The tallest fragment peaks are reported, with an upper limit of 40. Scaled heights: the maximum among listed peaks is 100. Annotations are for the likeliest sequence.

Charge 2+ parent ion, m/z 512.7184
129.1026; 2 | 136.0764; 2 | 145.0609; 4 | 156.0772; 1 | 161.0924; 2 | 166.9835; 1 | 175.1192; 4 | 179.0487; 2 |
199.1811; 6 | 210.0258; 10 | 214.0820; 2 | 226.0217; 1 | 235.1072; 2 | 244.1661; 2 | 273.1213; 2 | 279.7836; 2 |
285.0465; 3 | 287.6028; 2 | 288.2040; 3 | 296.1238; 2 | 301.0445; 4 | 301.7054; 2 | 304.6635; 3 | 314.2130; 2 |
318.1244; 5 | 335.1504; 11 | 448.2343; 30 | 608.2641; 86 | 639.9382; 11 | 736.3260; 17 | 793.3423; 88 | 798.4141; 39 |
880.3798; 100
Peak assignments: 880.3798 (y7); 793.3423 (y6); 608.2641 (y4); 448.2343 (y3); 736.3260 (y5); 335.1504 (y2); 318.1244 (y2-NH3); 175.1192 (y1); 145.0609 (b2); 273.1213 (internal SGQ); 214.0820 (b3-H2O); 296.1238 (y4-NH3++)
Candidates: {"SGSGQC(+57.02)LC(+57.02)R": "near certain, 99%"}
Share of listed intensity explained: 78%; Backbone bonds with an ion: 7 of 8; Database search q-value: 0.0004; Precursor neutral mass: 1023.422 Da; Cleavage: one end was not made by the enzyme; Stretches of unproven order: S1-G2

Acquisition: Derived from Homo sapiens. Sample details: clinical group: ovarian cancer metastasis; extract: ECM enrichment, urea solubilization, trypsin digest. The proteins underwent trypsin digestion. Instrument: Q Exactive.